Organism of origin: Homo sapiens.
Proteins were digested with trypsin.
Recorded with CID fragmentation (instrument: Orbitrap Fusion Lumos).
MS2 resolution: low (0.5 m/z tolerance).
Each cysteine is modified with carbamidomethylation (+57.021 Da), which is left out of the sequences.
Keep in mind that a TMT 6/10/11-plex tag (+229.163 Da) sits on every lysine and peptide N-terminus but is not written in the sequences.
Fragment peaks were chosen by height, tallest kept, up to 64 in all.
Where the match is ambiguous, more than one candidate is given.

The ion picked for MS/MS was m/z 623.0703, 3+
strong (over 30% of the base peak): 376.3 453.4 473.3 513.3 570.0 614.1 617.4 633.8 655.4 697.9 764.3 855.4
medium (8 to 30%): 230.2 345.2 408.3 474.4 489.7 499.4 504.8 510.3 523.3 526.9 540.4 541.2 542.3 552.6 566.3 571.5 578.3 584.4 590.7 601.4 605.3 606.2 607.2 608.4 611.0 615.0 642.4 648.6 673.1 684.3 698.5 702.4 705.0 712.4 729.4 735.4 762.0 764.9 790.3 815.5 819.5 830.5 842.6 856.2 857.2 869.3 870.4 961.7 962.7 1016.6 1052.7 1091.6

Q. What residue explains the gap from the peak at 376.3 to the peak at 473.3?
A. The peaks are 97.0 apart, matching proline (P) with residue mass 97.1.

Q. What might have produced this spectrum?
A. DKIPLLQQPK (prob. 0.99)

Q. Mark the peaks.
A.
  376.3 y1
  473.3 y2
  601.4 y3
  729.4 y4
  842.6 y5
  1052.7 y7
  526.9 y7++
  762.0 y9++
  345.2 b1
  702.4 b2
  815.5 b3
  408.3 b3++
  513.3 b5++
  570.0 b6++
  633.8 b7++
  697.9 b8++
  584.4 y3-NH3
  712.4 y4-NH3
  617.4 precursor-H2O+++
  474.4 y2 isotope